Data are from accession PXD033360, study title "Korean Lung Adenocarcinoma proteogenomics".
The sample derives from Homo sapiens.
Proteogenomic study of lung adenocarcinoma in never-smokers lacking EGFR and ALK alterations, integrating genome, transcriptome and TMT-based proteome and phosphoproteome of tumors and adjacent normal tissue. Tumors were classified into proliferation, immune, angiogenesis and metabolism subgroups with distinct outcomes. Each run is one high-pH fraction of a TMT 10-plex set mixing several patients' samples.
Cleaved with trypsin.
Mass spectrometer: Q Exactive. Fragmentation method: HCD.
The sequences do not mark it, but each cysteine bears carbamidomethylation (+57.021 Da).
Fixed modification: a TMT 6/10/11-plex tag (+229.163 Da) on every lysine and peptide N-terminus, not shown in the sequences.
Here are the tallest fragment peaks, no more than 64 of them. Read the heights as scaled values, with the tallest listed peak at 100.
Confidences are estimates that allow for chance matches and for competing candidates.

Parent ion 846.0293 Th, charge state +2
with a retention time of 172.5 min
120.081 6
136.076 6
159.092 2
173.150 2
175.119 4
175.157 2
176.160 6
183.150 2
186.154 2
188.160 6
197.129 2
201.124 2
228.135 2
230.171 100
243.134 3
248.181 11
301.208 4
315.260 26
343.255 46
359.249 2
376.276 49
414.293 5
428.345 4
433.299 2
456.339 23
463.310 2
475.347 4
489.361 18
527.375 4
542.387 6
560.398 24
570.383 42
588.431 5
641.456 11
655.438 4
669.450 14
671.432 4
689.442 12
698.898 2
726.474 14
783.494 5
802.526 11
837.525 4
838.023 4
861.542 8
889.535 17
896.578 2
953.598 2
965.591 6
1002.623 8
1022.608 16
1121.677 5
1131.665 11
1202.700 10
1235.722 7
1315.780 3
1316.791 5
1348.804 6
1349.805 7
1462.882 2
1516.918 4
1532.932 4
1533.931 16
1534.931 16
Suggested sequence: LLNVGYLEALK
Confidence: 0.99
Modified residues: only the fixed ones
Formula: C74[13C]8H137N15[15N]2O20
Precursor error: +0.3 ppm
Matched intensity: 81%
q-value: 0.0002
Protein match: Beta-1,4-galactosyltransferase 4 (B4GALT4, O60513)
Location: 173-183
Measured neutral mass: 1690.044 Da
Residues the ladder does not order: none
Peak annotations:
230.171	intact tag
376.276	y1
343.255	b1
570.383	b3
315.260	a1
560.398	y3
456.339	b2
489.361	y2
889.535	b6
1022.608	y7
669.450	b4
726.474	b5
689.442	y4
1131.665	b8
802.526	y5
641.456	a4
1202.700	b9
1002.623	b7
861.542	a6
1349.805	y10 iso1
1235.722	y9
1348.804	y10
136.076	Y immonium
542.387	a3
965.591	y6
1121.677	y8
1316.791	b10 iso1
838.023	parent-NH3^2 iso1
428.345	a2
671.432	y4-H2O
837.525	parent-NH3^2
1315.780	b10
243.134	int(LE)
228.135	int(LN)
359.249	y1-NH3